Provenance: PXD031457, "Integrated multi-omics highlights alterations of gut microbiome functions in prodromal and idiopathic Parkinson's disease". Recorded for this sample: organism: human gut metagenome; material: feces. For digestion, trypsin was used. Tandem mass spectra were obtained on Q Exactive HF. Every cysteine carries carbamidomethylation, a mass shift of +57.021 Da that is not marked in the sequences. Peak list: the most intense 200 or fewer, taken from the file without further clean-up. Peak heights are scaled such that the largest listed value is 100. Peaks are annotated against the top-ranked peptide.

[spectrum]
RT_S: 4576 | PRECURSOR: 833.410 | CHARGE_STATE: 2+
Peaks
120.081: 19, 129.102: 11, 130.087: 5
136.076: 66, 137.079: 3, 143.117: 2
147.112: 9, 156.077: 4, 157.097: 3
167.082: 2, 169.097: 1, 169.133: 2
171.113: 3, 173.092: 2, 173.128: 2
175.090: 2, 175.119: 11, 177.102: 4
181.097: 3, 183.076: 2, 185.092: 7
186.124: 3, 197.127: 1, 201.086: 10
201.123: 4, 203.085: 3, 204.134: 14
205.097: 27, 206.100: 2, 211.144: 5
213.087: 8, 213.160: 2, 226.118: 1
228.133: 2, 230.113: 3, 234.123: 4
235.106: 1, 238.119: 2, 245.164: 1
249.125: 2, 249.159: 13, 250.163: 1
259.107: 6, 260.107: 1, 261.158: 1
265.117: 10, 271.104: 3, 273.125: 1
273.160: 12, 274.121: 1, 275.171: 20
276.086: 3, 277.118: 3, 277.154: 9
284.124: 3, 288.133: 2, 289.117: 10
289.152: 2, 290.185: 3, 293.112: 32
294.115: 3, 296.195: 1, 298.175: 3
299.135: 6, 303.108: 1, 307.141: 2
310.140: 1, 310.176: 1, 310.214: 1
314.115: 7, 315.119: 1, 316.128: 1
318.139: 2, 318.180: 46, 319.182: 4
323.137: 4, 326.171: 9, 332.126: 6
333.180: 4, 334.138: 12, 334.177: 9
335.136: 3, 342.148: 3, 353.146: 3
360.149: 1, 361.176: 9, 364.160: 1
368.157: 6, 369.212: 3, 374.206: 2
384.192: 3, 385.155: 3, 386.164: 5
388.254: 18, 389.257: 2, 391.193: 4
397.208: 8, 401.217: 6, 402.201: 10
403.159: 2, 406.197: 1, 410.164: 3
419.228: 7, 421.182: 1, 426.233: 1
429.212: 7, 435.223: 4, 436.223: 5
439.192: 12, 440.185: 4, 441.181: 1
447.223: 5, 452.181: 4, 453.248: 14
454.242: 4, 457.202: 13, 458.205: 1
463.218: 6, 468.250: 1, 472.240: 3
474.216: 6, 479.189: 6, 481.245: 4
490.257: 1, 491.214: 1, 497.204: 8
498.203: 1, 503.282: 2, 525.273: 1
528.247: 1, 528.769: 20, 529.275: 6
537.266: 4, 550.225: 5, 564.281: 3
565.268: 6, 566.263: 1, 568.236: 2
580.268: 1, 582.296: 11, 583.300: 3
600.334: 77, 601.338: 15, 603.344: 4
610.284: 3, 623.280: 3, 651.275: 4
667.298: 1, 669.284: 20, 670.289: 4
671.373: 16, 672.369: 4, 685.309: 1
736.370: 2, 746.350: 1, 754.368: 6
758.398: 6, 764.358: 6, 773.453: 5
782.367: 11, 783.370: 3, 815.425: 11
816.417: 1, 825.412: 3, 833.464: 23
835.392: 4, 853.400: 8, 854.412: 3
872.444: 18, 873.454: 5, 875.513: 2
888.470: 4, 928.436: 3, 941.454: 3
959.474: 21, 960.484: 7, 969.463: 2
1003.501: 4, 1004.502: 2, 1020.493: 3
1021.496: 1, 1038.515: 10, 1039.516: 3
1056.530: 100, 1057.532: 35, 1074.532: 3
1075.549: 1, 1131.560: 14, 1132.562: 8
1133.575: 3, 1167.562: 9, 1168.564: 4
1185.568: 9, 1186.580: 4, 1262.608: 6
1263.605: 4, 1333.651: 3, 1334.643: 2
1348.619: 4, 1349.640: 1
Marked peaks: y12 (1056.530) | y6 (600.334) | imm Y (136.076) | b3 (318.180) | y12 isotope (1057.532) | int. YE (293.112) | b2 (205.097) | y11 (959.474) | y12^2+ (528.769) | y3 (275.171) | imm F (120.081) | y10 (872.444) | y4 (388.254) | y7 (671.373) | y6 isotope (601.338) | a4 (453.248) | y2 (204.134) | int. PSGGSA (457.202) | int. LY-CO (249.159) | y1-H2O (129.102) | y9 (815.425) | int. YE-CO (265.117) | y12-H2O (1038.515) | int. PDI (326.171) | y13-H2O (1167.562) | int. GLY (334.177) | y1 (147.112) | int. LY (277.154) | y13 (1185.568) | int. APDI (397.208) | int. PD (213.087) | y11 isotope (960.484) | int. PS (185.092) | y8 (758.398) | int. GLYE (463.218) | y12^2+ isotope (529.275) | int. PSGG (299.135) | y10 isotope (873.454) | y1-NH3 (130.087) | int. PSGGS (386.164) | b3 isotope (319.182) | y13-H2O isotope (1168.564) | a2 (177.102) | b4 (481.245) | y13 isotope (1186.580) | y14 (1348.619) | y12-H2O isotope (1039.516) | y2-H2O (186.124) | b5 (610.284) | int. YE isotope (294.115) | int. GL (171.113) | int. APD (284.124) | a3 (290.185) | int. PS-CO (157.097) | imm Y isotope (137.079) | y4 isotope (389.257) | int. GL-CO (143.117) | b2 isotope (206.100) | int. PS-H2O (167.082) | y5 (503.282) | int. LYE (406.197) | int. PSGGSA isotope (458.205) | int. LY-CO isotope (250.163) | int. AP (169.097)
Sequences that fit:
1) FGLYEPSGGSAPDIAGK - firm
Modified residues: none | Calculated monoisotopic mass: 1664.8046 Da | Backbone bonds with an ion: 15 of 16 | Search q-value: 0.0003 | Precursor neutral mass: 1664.805 Da | Order not fixed by the main ion series: F1-G2